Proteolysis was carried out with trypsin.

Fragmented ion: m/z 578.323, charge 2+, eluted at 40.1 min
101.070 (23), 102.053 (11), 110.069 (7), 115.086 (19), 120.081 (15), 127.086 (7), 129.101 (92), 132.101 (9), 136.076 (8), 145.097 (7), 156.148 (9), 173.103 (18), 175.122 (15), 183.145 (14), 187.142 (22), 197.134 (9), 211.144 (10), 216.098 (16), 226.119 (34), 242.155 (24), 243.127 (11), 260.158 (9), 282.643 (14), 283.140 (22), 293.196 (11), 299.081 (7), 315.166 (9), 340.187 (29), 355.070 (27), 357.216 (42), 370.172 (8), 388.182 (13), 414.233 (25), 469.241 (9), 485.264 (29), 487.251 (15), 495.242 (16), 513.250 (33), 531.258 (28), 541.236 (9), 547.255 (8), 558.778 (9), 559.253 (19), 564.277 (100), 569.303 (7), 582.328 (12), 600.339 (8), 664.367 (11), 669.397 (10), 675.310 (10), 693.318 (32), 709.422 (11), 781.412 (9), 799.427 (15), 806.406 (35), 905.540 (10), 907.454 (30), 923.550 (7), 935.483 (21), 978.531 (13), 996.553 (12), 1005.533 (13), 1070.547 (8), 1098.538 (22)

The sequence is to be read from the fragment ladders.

The uncharged mass of the precursor at m/z 578.323 (2+) is 1154.631 Da.

Beginning at water plus a proton (19.018), read the y ions from the C-terminus:
y1 132.101: +113.083 = L/I
y2 260.158: +128.057 = Q
y3 357.216: +97.058 = P
y4 414.233: +57.017 = G
y5 485.264: +71.031 = A
y7 669.397: +184.133 = a gap that may be A + L/I (this step gives no order)
Intact peptide (MH+) less the final y ion: 486.24 = a gap of unknown composition

Starting from a proton (1.007), the b series reads from the N-terminus:
b? 388.182: +387.175 = a gap of unknown composition
b? 487.251: +99.069 = V
b? 600.339: +113.088 = L/I
b? 799.427: +199.088 = a gap that may be A + Q (this step gives no order)
MH+ - H2O - last b ion: 338.20 = a gap of unknown composition

The complement of y 485.264 lies 71.04 from b 600.339: A

So far the sequence reads <gap 387.175>VLAAGPQL, with masses in place of the unread parts. Any L could be I.

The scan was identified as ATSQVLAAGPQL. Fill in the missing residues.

387.175 = ATSQ (calculated 387.175)
The peptide's calculated mass is 1154.630 Da.

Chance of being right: 0.99
Fragment annotation: Q immonium = 101.070, y1 = 132.101, a2 = 145.097, internal AGP = 226.119, y2 = 260.158, internal GPQ = 283.140, internal SQV = 315.166, y3-NH3 = 340.187, y3 = 357.216, b4-H2O = 370.172, b4 = 388.182, y4 = 414.233, b5-H2O = 469.241, y5 = 485.264, b5 = 487.251, b6-H2O = 582.328, b6 = 600.339, y7 = 669.397, b9-H2O = 781.412, b9 = 799.427